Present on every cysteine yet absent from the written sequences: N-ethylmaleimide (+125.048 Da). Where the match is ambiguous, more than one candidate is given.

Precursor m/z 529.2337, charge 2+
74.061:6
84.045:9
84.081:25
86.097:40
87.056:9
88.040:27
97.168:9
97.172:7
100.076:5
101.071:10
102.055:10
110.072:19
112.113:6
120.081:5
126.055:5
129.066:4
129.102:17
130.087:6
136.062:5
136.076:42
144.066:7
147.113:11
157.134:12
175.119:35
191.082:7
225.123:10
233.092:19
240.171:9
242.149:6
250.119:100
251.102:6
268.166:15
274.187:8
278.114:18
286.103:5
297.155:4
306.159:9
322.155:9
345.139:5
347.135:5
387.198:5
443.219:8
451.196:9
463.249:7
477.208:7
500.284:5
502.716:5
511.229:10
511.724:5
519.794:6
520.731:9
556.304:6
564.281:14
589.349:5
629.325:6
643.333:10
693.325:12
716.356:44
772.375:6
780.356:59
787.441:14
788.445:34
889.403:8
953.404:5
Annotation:
175.119,y1
322.155,y2
451.196,y3
564.281,y4
693.325,y5
780.356,y6
278.114,b2
387.198,y3-CH4SO
500.284,y4-CH4SO
629.325,y5-CH4SO
716.356,y6-CH4SO
347.135,b3-H2O
87.056,a1
250.119,a2
233.092,internal-YS-H2O
251.102,internal-YS
84.045,E-H2O immonium
86.097,L/I immonium
102.055,E immonium
136.076,Y immonium
Peptide call: NYSEIEM[Oxidation]R (prob. 99%)
Calculated monoisotopic mass: 1056.4546 Da; Error: -1.7 ppm; Bond coverage: 6 of 7; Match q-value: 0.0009; Measured neutral mass: 1056.453 Da

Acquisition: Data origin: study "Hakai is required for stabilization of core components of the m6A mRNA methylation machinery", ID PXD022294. The sample was prepared from Drosophila melanogaster. Experimental condition: strain: S2R+; material: cells; genotype: control knockdown (lacZ dsRNA). The proteins underwent trypsin digestion. Fragmentation: HCD; instrument: Q Exactive Plus.